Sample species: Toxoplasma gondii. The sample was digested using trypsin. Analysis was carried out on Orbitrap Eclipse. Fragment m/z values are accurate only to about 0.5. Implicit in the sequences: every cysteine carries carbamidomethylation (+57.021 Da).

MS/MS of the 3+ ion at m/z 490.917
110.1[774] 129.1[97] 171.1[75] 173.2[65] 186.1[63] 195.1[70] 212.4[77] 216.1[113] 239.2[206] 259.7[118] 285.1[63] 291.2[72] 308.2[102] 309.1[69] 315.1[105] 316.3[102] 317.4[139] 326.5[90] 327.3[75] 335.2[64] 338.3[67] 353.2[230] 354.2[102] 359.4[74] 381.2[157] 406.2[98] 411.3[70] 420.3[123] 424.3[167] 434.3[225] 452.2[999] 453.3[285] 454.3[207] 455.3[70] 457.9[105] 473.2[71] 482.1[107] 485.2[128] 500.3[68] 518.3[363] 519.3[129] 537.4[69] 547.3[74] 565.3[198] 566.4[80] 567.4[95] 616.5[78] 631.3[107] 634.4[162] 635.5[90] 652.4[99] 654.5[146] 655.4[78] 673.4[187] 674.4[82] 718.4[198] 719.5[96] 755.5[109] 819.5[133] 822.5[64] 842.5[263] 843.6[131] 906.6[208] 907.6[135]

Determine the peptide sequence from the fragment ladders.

The precursor at m/z 490.917 with charge 3+ has a neutral mass of 1469.729 Da.

Reading from the C-terminal end, the y series starts at water plus a proton (19.018):
y? 381.2: +362.2 = an unresolved gap
y? 518.3: +137.1 = H
y? 631.3: +113.0 = L/I
y? 718.4: +87.1 = S
y? 819.5: +101.1 = T
y? 906.6: +87.1 = S
MH+ - last y ion: 564.1 = an unresolved gap

The b ladder begins at 1.007 (a proton) and is read from the N-terminus:
b2 239.2: +238.2 = tentatively H + T, order unknown
b3 353.2: +114.0 = N
b4 452.2: +99.0 = V
b5 565.3: +113.1 = L/I
b6 652.4: +87.1 = S

Putting the steps together: (238.2 Da)NVLSTSLH(362.2 Da). This is not a full sequence. Each L may be isoleucine.

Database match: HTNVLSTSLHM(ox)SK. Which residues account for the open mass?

The gap of 238.2 is HT, calculated 238.107.
The gap of 362.2 is M(ox)SK, calculated 362.162.
The peptide's calculated mass is 1469.730 Da.

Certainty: 0.99
Fragment assignments:
y3 381.2
y4 518.3
y4++ 259.7
y5 631.3
y6 718.4
y7 819.5
y8 906.6
b2 239.2
b3 353.2
b4 452.2
b5 565.3
b6 652.4
y4-H2O 500.3
b3-H2O 335.2
b4-H2O 434.3
b5-H2O 547.3
b6-H2O 634.4
b8-H2O 822.5
a4 424.3
parent-H2O+++ 485.2
imm(H) 110.1
b4 M+1 453.3
y4 M+1 519.3
b5 M+1 566.4
y6 M+1 719.5
y8 M+1 907.6